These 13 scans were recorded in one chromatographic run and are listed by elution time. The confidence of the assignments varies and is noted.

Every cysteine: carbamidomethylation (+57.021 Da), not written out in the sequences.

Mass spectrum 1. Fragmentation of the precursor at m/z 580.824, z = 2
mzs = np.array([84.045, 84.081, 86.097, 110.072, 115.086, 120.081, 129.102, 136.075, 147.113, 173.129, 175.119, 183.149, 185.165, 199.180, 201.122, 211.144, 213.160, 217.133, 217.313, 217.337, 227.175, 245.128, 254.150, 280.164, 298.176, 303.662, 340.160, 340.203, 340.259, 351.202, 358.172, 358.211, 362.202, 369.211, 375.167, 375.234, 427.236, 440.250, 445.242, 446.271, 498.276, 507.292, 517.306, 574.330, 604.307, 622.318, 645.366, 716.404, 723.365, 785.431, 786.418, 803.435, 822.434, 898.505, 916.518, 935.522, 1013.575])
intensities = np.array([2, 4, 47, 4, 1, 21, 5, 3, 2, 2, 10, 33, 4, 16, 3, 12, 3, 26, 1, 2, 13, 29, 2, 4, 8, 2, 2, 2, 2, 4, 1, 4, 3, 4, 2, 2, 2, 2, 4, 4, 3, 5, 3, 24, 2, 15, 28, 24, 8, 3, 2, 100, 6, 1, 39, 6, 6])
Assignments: no ion series assigned
Leading candidate: unknown
Several fragments fit a peptide of similar m/z: LIIVTPYNTK, charge 2, m/z 581.35; its peaks: y1 at 147.11, b2 at 227.18, b3 at 340.26, y3 at 362.20, y5 at 622.32, y6 at 723.37, y7 at 822.43, y8 at 935.52

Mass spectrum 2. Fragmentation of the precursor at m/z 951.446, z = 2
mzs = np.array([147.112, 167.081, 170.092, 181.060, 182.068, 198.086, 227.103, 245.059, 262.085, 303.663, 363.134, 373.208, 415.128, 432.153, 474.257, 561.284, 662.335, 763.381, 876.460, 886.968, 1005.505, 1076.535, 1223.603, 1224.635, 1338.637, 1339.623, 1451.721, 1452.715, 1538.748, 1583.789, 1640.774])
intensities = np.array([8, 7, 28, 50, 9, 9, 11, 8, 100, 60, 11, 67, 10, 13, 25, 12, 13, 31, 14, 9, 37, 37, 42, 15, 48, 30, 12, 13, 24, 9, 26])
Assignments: no ion series assigned
Leading candidate: no peptide assigned
Several fragments fit a peptide of similar m/z: NM[+15.9949]TSLDFAEITTSTPEK, charge 2, m/z 950.95; its peaks: y1 at 147.11, b2 at 262.09, b3 at 363.13, y3 at 373.21, y4 at 474.26, y5 at 561.28, y6 at 662.34, y7 at 763.38, y9 at 1005.51, y12 at 1338.64, y13 at 1451.72

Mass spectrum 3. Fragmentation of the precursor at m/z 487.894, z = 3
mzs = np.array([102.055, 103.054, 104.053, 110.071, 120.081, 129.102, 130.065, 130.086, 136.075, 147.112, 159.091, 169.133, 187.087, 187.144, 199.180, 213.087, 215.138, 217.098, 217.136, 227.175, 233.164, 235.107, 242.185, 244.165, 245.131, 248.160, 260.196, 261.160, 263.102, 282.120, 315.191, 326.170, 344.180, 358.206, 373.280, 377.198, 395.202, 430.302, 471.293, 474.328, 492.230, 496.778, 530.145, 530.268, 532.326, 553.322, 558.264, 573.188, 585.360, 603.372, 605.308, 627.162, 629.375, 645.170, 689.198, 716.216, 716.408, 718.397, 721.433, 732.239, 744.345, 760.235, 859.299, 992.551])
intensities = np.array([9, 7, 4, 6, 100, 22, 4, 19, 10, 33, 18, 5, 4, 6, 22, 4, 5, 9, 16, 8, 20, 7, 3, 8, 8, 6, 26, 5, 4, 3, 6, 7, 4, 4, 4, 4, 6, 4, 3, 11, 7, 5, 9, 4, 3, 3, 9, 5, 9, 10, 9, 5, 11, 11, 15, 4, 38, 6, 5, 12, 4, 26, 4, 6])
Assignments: y1 at 147.11, y3 at 377.20, y4 at 492.23, y5 at 605.31, y1-H2O at 129.10, y1-NH3 at 130.09, a1 at 102.06, imm. W at 159.09
Leading candidate: ENAQNWNIDTEK
ID confidence: 0.55
Next best: none close

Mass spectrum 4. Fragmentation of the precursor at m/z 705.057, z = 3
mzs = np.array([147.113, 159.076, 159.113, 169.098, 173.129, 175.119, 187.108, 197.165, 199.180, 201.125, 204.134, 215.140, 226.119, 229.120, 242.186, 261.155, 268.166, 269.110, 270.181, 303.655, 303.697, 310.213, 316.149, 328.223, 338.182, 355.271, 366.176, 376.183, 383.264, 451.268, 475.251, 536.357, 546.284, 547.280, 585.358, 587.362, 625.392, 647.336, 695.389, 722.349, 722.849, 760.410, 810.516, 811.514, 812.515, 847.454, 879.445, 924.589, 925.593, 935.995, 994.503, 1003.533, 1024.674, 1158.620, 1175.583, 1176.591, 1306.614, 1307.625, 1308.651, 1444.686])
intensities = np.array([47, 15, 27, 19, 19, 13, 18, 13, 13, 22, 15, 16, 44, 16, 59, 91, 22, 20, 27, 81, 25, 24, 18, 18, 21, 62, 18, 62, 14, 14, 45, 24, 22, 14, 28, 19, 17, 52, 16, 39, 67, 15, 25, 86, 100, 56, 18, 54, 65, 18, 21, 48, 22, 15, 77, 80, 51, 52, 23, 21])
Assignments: no ion series assigned
Leading candidate: not identified

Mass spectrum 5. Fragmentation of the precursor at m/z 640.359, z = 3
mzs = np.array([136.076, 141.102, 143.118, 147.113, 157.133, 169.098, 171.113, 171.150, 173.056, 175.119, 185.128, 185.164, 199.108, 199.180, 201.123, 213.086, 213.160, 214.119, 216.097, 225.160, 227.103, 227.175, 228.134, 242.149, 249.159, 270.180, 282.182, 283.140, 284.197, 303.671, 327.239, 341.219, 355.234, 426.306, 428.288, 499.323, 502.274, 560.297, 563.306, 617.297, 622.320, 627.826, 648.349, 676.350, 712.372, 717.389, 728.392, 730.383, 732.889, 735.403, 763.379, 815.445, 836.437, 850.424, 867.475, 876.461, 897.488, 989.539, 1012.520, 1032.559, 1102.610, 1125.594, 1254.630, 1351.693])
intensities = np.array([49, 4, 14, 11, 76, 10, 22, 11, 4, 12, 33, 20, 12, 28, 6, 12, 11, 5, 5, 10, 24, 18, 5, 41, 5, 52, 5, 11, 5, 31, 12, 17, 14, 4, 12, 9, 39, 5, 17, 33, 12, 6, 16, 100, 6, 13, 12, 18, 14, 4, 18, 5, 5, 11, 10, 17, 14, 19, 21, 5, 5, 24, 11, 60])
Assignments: no ion series assigned
Leading candidate: not identified

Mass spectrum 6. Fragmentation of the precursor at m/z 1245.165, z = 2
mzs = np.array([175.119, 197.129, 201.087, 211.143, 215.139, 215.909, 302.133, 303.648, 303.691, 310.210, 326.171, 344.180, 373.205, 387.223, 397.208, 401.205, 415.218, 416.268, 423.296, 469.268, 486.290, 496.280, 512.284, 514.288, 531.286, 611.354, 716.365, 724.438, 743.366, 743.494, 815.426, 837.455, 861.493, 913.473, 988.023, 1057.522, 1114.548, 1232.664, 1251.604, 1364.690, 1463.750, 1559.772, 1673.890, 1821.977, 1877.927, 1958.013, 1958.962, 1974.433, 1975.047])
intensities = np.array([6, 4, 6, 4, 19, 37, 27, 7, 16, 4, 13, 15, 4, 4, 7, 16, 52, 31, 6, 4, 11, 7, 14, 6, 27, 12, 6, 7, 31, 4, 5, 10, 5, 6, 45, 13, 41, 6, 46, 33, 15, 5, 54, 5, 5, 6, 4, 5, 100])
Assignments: no ion series assigned
Leading candidate: unidentified
Several fragments fit a peptide of similar m/z: LTEAVPGFPIVLHGGSGIPDDQIR, charge 2, m/z 1244.66; its peaks: y1 at 175.12, b2 at 215.14, b3 at 344.18, b4 at 415.22, b5 at 514.29, y4 at 531.29, y6 at 743.37, b8 at 815.43, y8 at 913.47, y10 at 1057.52, y11 at 1114.55, y12 at 1251.60, y13 at 1364.69, y16 at 1673.89, y19 at 1975.05

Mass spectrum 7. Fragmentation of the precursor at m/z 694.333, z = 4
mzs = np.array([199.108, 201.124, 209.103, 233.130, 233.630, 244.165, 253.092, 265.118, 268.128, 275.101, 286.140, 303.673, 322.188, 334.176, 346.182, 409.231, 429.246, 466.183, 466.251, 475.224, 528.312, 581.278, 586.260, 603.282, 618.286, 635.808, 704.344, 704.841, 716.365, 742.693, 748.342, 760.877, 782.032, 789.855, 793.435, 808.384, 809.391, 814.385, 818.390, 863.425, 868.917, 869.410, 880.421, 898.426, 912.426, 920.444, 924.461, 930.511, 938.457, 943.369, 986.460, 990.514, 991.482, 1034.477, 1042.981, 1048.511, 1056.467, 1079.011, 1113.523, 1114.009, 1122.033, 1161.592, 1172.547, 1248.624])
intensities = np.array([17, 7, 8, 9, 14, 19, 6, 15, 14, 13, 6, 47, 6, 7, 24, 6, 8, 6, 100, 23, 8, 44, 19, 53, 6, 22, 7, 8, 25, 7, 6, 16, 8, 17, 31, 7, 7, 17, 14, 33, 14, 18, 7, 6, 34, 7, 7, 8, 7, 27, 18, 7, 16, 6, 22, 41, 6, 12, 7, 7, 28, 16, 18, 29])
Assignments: no ion series assigned
Leading candidate: unidentified

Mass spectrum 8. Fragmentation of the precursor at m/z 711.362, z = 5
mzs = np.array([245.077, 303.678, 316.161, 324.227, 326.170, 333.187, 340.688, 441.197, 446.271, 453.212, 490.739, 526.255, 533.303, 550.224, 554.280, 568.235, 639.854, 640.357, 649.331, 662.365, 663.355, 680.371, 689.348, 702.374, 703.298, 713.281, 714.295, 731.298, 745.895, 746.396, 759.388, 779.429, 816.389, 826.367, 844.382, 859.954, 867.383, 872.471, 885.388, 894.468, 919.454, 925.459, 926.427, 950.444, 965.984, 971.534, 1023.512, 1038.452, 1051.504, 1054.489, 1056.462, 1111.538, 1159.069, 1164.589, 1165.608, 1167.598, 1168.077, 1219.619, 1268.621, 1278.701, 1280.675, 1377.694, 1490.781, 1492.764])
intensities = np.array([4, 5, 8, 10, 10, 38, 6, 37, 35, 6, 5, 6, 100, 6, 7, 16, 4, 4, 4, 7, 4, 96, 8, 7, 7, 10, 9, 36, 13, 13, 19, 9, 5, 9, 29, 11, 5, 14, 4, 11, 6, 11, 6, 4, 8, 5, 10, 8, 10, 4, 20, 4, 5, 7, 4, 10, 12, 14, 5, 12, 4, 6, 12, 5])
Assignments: no ion series assigned
Leading candidate: unidentified

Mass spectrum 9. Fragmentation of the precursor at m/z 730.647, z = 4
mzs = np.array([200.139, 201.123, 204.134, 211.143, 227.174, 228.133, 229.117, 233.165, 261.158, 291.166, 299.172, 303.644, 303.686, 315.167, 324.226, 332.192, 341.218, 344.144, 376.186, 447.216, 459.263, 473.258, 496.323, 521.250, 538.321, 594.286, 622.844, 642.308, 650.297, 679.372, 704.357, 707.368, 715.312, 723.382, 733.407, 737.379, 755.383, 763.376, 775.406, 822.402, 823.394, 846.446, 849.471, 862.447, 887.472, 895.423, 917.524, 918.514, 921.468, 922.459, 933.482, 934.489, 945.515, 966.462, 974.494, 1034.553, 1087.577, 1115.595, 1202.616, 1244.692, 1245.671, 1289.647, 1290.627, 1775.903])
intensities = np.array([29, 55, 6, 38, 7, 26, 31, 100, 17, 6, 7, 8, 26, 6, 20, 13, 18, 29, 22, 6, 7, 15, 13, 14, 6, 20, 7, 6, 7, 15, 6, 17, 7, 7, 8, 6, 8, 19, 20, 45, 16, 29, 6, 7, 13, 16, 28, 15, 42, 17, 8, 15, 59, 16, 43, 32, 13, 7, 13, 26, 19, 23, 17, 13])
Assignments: no ion series assigned
Leading candidate: unassigned

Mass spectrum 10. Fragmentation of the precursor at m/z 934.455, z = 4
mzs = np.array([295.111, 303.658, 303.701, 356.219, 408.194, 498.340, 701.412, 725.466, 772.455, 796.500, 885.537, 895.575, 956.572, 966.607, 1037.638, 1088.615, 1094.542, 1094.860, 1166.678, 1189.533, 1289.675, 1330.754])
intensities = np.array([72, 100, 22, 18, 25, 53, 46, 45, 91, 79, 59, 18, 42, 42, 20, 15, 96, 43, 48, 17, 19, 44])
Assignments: no ion series assigned
Leading candidate: no reliable match

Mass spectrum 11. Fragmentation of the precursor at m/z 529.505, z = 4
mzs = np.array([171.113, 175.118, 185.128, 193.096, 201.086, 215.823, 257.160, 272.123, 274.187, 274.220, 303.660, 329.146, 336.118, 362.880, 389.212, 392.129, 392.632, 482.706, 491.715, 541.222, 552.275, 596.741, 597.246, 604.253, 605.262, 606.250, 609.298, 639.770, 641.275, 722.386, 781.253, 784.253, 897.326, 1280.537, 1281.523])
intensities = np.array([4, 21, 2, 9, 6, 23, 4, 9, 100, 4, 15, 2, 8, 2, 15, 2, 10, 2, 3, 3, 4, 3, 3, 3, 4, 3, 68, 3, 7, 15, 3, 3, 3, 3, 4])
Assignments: no ion series assigned
Leading candidate: unknown

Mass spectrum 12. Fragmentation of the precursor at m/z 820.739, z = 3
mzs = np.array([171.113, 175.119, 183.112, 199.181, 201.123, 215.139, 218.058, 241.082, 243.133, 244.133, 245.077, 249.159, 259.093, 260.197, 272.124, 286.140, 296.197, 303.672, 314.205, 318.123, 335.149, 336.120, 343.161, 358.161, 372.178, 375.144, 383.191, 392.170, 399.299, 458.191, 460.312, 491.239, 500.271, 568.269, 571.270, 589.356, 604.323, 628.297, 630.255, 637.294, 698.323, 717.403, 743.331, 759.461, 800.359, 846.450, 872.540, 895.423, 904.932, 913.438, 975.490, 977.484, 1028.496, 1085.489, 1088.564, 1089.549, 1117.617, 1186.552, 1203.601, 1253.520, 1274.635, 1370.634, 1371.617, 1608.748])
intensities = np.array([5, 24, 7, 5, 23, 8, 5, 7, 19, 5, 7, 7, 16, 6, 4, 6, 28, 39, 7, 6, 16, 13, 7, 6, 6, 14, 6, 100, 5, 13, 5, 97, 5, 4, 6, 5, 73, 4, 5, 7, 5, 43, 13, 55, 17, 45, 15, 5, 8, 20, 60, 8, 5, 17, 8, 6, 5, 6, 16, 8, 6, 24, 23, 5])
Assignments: no ion series assigned
Leading candidate: unknown

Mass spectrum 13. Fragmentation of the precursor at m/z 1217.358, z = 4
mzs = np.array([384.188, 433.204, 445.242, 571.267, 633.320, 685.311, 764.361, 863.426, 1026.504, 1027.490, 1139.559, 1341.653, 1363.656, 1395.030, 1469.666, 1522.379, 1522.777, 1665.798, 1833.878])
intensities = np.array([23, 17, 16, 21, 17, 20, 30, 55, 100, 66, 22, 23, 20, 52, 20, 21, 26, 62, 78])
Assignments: no ion series assigned
Leading candidate: no confident match

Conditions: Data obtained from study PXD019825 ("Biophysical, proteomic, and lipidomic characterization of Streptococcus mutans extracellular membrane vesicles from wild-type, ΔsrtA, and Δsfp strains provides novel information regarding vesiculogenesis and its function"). Organism(s): Streptococcus mutans serotype C. Experimental condition: material: cytoplasmic membrane; medium: Terleckyj defined medium; genotype: wild type. Protease used: trypsin. Run on Q Exactive HF.